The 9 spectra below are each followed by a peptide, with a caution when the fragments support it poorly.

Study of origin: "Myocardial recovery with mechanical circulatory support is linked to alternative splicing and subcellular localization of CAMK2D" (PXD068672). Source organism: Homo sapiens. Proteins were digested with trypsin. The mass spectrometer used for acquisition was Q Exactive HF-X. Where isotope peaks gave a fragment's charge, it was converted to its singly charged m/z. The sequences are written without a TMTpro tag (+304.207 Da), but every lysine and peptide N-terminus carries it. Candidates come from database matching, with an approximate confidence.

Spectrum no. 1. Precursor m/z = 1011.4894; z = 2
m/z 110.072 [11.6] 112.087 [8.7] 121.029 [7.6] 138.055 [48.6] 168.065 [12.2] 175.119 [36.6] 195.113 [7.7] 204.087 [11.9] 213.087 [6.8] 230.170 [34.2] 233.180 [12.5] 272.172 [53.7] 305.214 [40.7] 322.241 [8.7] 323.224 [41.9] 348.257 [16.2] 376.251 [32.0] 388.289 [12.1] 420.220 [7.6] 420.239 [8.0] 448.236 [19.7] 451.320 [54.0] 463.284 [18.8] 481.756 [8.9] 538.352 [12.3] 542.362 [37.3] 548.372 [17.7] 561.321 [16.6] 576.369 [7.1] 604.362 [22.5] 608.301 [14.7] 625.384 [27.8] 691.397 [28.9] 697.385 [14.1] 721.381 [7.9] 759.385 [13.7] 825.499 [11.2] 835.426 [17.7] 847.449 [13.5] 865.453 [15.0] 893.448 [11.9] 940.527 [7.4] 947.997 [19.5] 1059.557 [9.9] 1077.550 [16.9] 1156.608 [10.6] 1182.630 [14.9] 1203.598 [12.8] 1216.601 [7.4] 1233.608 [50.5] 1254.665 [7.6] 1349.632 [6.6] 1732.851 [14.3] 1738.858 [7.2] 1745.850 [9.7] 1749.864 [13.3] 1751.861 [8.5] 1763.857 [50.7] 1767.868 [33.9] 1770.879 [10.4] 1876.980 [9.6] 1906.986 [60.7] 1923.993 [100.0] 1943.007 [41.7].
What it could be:
#1 ASIDS[Phospho]SLENLSTASSR: 0.50
#2 ASIDSS[Phospho]LENLSTASSR: 0.50
Protein match: Ras GTPase-activating protein nGAP (RASAL2, Q9UJF2)
Position in protein: 798-813
Measured neutral mass: 2020.964 Da
Annotated peaks (first sequence): 175.12: y1; 420.22: y4; 608.30: y6; 721.38: y7; 835.43: y8; 1077.55: y10; 376.25: b1; 463.28: b2; 576.37: b3; 691.40: b4; 1233.61: y12-H3PO4; 847.45: b6-H3PO4; 1749.86: b15-H3PO4; 348.26: a1; 548.37: a3; 112.09: imm R-NH3; 305.21: tag ion

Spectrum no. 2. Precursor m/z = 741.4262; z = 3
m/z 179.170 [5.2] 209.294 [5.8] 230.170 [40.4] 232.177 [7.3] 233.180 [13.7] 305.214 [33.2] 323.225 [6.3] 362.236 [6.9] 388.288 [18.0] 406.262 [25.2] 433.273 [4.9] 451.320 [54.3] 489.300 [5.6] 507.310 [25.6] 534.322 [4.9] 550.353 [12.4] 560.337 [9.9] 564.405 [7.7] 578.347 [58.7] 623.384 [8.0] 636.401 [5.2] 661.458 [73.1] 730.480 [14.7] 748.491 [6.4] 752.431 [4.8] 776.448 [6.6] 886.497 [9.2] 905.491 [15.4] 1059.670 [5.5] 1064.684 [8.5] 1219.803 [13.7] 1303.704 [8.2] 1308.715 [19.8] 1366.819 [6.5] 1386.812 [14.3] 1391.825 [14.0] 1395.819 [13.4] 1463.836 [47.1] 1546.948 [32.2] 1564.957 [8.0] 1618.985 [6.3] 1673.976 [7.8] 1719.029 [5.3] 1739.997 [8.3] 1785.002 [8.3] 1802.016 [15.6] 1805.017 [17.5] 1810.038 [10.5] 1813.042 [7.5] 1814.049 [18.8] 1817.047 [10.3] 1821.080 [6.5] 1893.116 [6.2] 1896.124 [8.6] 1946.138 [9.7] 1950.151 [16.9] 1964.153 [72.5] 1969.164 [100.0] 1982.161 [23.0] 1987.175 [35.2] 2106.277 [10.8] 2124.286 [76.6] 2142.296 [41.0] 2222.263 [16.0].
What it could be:
#1 TTAPTEGKS[Phospho]PLK: 0.99
Error: +1.2 ppm
Protein match: RNA-binding protein 15 (RBM15, Q96T37)
Position in protein: 733-744
Measured neutral mass: 2221.257 Da
Annotated peaks: 451.32: y1; 564.41: y2; 661.46: y3; 406.26: b1; 507.31: b2; 578.35: b3; 776.45: b5; 905.49: b6; 730.48: y4-H3PO4; 1219.80: y6-H3PO4; 1546.95: y9-H3PO4; 1719.03: y11-H3PO4; 489.30: b2-H2O; 560.34: b3-H2O; 1463.84: b9-H3PO4; 1673.98: b11-H3PO4; 550.35: a3; 2222.26: prec; 305.21: tag ion

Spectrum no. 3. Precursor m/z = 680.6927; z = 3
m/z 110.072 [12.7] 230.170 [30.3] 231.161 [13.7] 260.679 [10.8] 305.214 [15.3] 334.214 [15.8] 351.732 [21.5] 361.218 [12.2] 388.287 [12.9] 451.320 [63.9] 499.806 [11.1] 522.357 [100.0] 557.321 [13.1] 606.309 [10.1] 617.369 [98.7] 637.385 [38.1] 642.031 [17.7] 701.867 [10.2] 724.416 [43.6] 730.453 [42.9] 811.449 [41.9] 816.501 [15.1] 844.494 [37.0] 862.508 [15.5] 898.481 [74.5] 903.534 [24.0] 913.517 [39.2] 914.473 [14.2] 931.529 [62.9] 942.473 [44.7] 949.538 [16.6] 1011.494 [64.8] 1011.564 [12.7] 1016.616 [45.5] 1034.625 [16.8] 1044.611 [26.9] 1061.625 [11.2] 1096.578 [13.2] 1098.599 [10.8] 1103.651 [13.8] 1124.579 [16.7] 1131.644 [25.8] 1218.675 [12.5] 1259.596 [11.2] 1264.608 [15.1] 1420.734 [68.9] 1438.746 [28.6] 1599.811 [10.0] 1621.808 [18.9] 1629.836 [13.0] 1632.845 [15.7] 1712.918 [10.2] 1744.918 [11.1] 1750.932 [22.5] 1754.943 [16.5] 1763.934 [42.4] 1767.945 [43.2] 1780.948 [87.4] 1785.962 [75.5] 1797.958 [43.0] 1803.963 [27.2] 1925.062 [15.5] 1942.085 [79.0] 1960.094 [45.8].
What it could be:
#1 RSS[Phospho]LNSISSSDAK: 0.70
#2 RS[Phospho]SLNSISSSDAK: 0.25
Protein match: Dual specificity calcium/calmodulin-dependent 3',5'-cyclic nucleotide phosphodiesterase 1C (PDE1C, Q14123)
Position in protein: 467-479
Measured neutral mass: 2039.056 Da
Annotated peaks (first sequence): 451.32: y1; 522.36: y2; 637.39: y3; 724.42: y4; 811.45: y5; 898.48: y6; 1011.56: y7; 1098.60: y8; 231.16: b1^2; 942.47: b5; 617.37: b3-H3PO4; 730.45: b4-H3PO4; 844.49: b5-H3PO4; 931.53: b6-H3PO4; 1011.49: b6-H2O; 1044.61: b7-H3PO4; 1124.58: b7-H2O; 1131.64: b8-H3PO4; 606.31: b8-H2O^2; 1218.68: b9-H3PO4; 1420.73: b11-H3PO4; 914.47: a5; 305.21: tag ion

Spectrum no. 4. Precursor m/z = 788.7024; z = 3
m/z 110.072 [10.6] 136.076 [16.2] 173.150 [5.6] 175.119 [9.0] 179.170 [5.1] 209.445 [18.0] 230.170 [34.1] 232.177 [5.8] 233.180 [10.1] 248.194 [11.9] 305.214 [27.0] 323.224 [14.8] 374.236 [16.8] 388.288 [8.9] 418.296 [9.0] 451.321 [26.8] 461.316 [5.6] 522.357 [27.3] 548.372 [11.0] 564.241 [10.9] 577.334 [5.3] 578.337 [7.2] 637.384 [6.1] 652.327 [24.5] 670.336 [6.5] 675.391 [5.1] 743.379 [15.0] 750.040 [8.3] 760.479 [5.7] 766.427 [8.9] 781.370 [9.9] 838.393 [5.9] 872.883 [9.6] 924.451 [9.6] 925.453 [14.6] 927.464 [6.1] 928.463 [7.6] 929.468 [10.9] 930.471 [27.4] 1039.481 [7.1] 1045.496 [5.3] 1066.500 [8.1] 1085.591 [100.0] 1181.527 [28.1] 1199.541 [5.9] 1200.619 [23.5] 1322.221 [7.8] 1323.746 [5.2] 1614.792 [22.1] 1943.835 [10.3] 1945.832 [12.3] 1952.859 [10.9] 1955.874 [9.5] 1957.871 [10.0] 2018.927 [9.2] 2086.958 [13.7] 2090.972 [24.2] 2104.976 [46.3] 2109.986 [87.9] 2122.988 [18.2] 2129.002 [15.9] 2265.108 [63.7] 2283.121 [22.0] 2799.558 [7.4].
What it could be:
#1 S[Phospho]YDEGLDDYREDAK: 0.99
Error: +1.6 ppm
Protein match: Rho GTPase-activating protein 21 (ARHGAP21, Q5T5U3)
Position in protein: 881-894
Measured neutral mass: 2363.085 Da
Annotated peaks: 451.32: y1; 522.36: y2; 637.38: y3; 766.43: y4; 1085.59: y6; 1200.62: y7; 743.38: y10^2; 1614.79: y11; 652.33: b3-H3PO4; 781.37: b4-H3PO4; 838.39: b5-H3PO4; 1066.50: b7-H3PO4; 1181.53: b8-H3PO4; 872.88: b12-H3PO4^2; 564.24: DYRE internal; 136.08: imm Y; 305.21: tag ion

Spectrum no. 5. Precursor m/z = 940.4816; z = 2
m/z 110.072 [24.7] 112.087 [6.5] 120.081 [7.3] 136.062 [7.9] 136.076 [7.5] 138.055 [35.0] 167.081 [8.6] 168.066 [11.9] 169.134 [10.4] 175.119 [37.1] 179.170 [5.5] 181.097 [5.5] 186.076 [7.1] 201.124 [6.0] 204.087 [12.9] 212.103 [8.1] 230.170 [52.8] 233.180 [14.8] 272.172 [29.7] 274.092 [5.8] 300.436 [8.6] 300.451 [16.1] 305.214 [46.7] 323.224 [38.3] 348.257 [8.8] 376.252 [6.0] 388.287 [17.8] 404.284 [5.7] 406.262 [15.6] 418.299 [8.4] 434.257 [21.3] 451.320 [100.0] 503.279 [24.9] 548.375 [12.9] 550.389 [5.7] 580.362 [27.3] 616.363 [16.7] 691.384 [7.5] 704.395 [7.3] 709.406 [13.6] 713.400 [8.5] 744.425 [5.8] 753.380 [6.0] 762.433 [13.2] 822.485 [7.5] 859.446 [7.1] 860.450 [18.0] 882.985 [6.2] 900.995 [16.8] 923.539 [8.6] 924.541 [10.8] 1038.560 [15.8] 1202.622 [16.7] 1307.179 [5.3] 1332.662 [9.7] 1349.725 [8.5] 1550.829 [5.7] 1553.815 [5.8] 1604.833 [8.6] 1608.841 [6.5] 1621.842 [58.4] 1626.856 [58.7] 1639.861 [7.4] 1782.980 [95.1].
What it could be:
#1 ES[Phospho]LQDTLEEK: 0.99
Error: +0.7 ppm
Protein match: Cardiac-enriched FHL2-interacting protein (CEFIP, Q711Q0)
Position in protein: 392-401
Measured neutral mass: 1878.949 Da
Annotated peaks: 451.32: y1; 580.36: y2; 709.41: y3; 822.49: y4; 923.54: y5; 1038.56: y6; 434.26: b1; 503.28: b2-H3PO4; 616.36: b3-H3PO4; 744.43: b4-H3PO4; 859.45: b5-H3PO4; 1202.62: b8-H3PO4; 406.26: a1; 305.21: tag ion

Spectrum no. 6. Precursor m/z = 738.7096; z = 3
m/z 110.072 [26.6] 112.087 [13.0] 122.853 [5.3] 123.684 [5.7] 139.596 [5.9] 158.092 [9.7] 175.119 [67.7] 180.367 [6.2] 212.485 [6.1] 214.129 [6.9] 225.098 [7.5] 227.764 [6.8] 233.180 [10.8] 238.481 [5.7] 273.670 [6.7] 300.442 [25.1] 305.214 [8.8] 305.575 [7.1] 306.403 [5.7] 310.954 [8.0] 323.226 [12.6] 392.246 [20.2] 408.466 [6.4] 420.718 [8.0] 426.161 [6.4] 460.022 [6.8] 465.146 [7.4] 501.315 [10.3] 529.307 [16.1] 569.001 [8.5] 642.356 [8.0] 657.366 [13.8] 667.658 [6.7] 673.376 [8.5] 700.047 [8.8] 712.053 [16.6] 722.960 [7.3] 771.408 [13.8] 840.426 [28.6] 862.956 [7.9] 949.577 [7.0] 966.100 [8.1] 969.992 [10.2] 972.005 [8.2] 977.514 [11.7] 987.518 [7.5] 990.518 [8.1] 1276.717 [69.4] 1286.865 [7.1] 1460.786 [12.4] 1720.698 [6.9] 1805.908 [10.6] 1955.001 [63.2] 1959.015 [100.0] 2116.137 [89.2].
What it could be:
#1 SHQNS[Phospho]PTELNKDR: 0.99
Error: -0.8 ppm
Protein match: Retinoblastoma-like protein 2 (RBL2, Q08999)
Position in protein: 948-960
Measured neutral mass: 2213.107 Da
Annotated peaks: 175.12: y1; 949.58: y5; 1276.72: y8; 392.25: b1; 529.31: b2; 657.37: b3; 771.41: b4; 158.09: y1-NH3; 673.38: y9-H3PO4^2; 862.96: y12-H3PO4^2; 840.43: b5-H3PO4; 420.72: b5-H3PO4^2; 501.32: a2; 110.07: imm H; 112.09: imm R-NH3; 305.21: tag ion

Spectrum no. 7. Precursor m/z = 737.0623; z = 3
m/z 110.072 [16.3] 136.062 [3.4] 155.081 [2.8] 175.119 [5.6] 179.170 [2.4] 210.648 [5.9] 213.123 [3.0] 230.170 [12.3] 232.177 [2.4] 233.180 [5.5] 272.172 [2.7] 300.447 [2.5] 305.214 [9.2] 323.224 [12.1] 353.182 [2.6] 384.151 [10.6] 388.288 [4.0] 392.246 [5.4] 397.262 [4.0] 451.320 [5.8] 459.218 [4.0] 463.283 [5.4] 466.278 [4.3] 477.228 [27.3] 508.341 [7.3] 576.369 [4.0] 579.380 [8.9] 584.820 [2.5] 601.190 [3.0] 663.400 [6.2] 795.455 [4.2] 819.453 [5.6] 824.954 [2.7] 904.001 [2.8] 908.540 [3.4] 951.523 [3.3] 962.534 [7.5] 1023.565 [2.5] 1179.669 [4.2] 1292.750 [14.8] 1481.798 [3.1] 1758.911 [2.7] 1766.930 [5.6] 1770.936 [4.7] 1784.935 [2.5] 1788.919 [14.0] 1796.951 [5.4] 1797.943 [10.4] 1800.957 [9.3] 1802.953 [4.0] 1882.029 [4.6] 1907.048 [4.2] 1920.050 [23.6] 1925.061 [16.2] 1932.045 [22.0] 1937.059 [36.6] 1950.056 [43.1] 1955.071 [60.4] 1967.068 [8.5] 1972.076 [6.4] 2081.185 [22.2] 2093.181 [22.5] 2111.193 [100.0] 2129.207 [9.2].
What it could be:
#1 SALSS[Phospho]SLRDLSEAGK: 0.50
#2 SALSSS[Phospho]LRDLSEAGK: 0.35
Protein match: IQ motif and SEC7 domain-containing protein 1 (IQSEC1, Q6DN90)
Position in protein: 920-934
Measured neutral mass: 2208.165 Da
Annotated peaks (first sequence): 451.32: y1; 508.34: y2; 579.38: y3; 795.46: y5; 908.54: y6; 1023.57: y7; 1179.67: y8; 1292.75: y9; 392.25: b1; 463.28: b2; 576.37: b3; 663.40: b4; 819.45: b6-H3PO4; 305.21: tag ion

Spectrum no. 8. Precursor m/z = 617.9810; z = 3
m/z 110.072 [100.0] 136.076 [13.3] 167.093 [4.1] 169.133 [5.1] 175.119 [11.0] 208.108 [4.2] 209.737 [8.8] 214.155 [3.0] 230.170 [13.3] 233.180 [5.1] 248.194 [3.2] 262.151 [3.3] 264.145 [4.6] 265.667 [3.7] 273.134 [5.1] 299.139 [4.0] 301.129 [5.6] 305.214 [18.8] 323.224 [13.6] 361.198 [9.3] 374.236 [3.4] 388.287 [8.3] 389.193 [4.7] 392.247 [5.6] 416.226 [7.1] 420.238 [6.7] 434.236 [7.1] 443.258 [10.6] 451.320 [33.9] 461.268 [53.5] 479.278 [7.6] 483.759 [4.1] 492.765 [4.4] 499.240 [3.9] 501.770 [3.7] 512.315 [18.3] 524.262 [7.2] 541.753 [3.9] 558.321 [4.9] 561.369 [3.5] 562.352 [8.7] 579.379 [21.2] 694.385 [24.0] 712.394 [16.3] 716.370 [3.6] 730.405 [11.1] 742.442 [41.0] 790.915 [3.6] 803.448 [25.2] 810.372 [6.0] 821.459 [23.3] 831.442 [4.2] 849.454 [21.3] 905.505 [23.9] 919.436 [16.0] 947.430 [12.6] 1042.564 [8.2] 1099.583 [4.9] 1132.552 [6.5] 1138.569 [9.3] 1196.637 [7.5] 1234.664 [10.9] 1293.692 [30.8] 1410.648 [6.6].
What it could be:
#1 SS[Phospho]PPGHYYQK: 0.98
Error: -0.1 ppm
Protein match: OCIA domain-containing protein 1 (OCIAD1, Q9NX40)
Position in protein: 122-131
Measured neutral mass: 1850.921 Da
Annotated peaks: 451.32: y1; 579.38: y2; 742.44: y3; 905.51: y4; 1042.56: y5; 1099.58: y6; 1196.64: y7; 1293.69: y8; 392.25: b1; 810.37: b5; 947.43: b6; 561.37: y2-H2O; 562.35: y2-NH3; 461.27: b2-H3PO4; 558.32: b3-H3PO4; 712.39: b5-H3PO4; 849.45: b6-H3PO4; 919.44: a6; 273.13: HY-CO internal; 301.13: HY internal; 389.19: PPGH internal; 110.07: imm H; 136.08: imm Y; 305.21: tag ion

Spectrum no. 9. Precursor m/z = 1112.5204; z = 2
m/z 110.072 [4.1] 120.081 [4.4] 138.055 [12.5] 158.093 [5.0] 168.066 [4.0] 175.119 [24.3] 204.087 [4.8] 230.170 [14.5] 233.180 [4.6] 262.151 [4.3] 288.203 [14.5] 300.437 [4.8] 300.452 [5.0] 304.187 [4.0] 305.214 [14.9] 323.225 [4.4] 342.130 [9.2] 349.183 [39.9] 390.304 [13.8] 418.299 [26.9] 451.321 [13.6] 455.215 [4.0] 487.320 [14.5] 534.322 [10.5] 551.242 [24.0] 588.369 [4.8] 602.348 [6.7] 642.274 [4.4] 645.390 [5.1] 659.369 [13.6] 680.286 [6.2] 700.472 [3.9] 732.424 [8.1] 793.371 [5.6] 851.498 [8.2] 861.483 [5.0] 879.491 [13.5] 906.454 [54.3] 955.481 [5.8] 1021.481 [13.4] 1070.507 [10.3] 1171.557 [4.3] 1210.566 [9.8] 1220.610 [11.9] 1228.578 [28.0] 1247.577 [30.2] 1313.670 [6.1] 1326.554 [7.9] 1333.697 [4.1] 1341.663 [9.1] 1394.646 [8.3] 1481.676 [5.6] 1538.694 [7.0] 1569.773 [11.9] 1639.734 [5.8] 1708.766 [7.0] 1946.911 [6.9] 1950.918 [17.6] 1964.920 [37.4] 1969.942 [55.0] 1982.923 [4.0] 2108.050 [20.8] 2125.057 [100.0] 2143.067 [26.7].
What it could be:
#1 LS[Phospho]TGSFPEDLLESDSSR: 0.95
Error: -0.3 ppm
Protein match: Rho guanine nucleotide exchange factor 11 (ARHGEF11, O15085)
Position in protein: 588-604
Measured neutral mass: 2223.026 Da
Annotated peaks: 175.12: y1; 262.15: y2; 349.18: y3; 551.24: y5; 680.29: y6; 793.37: y7; 906.45: y8; 1021.48: y9; 1247.58: y11; 1394.65: y12; 1481.68: y13; 1538.69: y14; 1639.73: y15; 418.30: b1; 158.09: y1-NH3; 1708.77: y16-H3PO4; 487.32: b2-H3PO4; 588.37: b3-H3PO4; 645.39: b4-H3PO4; 732.42: b5-H3PO4; 879.49: b6-H3PO4; 1220.61: b9-H3PO4; 1333.70: b10-H3PO4; 390.30: a1; 342.13: PED internal; 455.22: PEDL internal; 120.08: imm F; 305.21: tag ion